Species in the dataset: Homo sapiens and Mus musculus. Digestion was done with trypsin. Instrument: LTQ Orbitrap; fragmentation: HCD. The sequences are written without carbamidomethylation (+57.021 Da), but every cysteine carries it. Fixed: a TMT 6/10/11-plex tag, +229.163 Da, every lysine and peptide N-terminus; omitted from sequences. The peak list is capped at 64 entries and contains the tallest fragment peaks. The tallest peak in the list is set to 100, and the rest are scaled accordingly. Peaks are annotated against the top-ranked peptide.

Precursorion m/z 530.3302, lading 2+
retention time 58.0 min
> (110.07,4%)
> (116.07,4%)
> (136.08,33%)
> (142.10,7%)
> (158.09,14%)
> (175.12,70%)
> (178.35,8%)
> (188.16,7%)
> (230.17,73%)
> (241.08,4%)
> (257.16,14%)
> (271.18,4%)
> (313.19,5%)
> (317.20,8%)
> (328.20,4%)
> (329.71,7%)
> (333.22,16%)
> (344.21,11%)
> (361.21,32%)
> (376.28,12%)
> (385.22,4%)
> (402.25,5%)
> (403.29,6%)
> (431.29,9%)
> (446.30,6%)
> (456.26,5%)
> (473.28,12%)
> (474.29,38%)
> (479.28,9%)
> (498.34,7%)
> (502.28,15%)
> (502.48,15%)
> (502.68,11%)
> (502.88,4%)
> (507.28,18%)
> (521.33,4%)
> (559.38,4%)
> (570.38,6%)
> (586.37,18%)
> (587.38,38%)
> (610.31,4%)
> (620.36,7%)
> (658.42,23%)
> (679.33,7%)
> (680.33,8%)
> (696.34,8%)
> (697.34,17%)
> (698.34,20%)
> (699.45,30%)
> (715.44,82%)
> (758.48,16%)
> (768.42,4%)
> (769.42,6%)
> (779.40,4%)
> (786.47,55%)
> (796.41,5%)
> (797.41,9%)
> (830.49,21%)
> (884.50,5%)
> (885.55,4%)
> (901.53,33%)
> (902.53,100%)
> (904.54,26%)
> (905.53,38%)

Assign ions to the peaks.
b5 = 715.44 | intact tag = 230.17 | y1 = 175.12 | b6 = 786.47 | b2 = 474.29 | b3 = 587.38 | b1 = 361.21 | y7 = 699.45 | b4 = 658.42 | y6 = 586.37 | a6 = 758.48 | a1 = 333.22 | y1-NH3 = 158.09 | y2-NH3 = 257.16 | y5 = 473.28 | a2 = 446.30 | y4 = 402.25 | y5-NH3 = 456.26 | int LAGA = 313.19 | p-H2O 2+ = 521.33 | y4-NH3 = 385.22 | a3 = 559.38 | y3-NH3 = 328.20 | b7 = 885.55

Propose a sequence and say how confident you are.
MLLAGAVR
Conf.: high

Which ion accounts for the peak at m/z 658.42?
The m/z 658.42 peak is b4, meaning the first 4 residues (MLLA), charge 1+.

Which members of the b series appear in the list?
b1, b2, b3, b4, b5, b6 and b7.